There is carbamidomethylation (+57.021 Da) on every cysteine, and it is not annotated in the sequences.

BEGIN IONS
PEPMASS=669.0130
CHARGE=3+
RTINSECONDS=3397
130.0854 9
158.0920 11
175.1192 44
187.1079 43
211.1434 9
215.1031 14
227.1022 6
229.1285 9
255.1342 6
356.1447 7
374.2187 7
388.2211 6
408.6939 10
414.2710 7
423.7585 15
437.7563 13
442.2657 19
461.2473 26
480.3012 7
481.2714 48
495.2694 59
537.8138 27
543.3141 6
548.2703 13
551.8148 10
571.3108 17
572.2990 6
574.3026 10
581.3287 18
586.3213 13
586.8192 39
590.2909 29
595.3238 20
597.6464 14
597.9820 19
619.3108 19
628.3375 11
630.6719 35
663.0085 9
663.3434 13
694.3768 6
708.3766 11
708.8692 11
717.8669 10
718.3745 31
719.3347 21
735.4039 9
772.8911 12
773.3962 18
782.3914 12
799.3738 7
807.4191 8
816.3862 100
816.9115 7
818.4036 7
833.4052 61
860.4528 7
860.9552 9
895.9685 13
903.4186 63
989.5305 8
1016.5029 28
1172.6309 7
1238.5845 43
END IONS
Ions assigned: 175.1192: y1 +R, 374.2187: y3 +QA, 461.2473: y4 +S, 590.2909: y5 +E, 719.3347: y6 +E, 816.3862: y7 +P, 408.6939: y7²⁺, 903.4186: y8 +S, 1016.5029: y9 +L, 1172.6309: y10 +K[Dimethyl], 586.8192: y10²⁺, 717.8669: y12²⁺ +FD, 782.3914: y13²⁺ +E, 860.4528: y14²⁺ +K[Dimethyl], 895.9685: y15²⁺ +A, 597.6464: y15³⁺, 630.6719: y16³⁺ +V, 215.1031: b2 +DV, 442.2657: b4 +AK[Dimethyl], 571.3108: b5 +E, 718.3745: b6 +F, 833.4052: b7 +D, 989.5305: b8 +K[Dimethyl], 495.2694: b8²⁺, 551.8148: b9²⁺ +L, 595.3238: b10²⁺ +S, 708.3766: b12²⁺ +PE, 772.8911: b13²⁺ +E, 158.0920: y1-NH3, 229.1285: y2-NH3, 586.3213: b10-H2O²⁺, 187.1079: a2, 414.2710: a4, 543.3141: a5, 663.0085: parent-H2O³⁺, 663.3434: parent-NH3³⁺, 227.1022: int. PE, 356.1447: int. PEE, 548.2703: int. K[Dimethyl]EFD, 597.9820: y15³⁺ M+1, 773.3962: b13²⁺ M+1, 860.9552: y14²⁺ M+1
Proposed sequence: DVAK[Dimethyl]EFDK[Dimethyl]LSPEESQAR, 0.90
Modified residues: dimethylation on K4 and dimethylation on K8; Calculated mass: 2004.0164 Da; Precursor error: +0.4 ppm; Share of listed intensity explained: 75%; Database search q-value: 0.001; Source protein: Reticulocalbin-3 (Rcn3, Q8BH97); Protein positions: 63-79; Taxon: Mus musculus; Neutral mass: 2004.017 Da; Order taken from the database: Q15-A16

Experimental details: The sample was prepared from Mus musculus. Sample conditions: strain: C57BL/6; material: primary cortical neurons (embryonic, 7 days in vitro); medium: neurobasal medium with B27; extract: N-terminal peptide enrichment (TAILS); fraction: fraction 2. Digestion was done with trypsin. Acquisition: HCD on LTQ Orbitrap.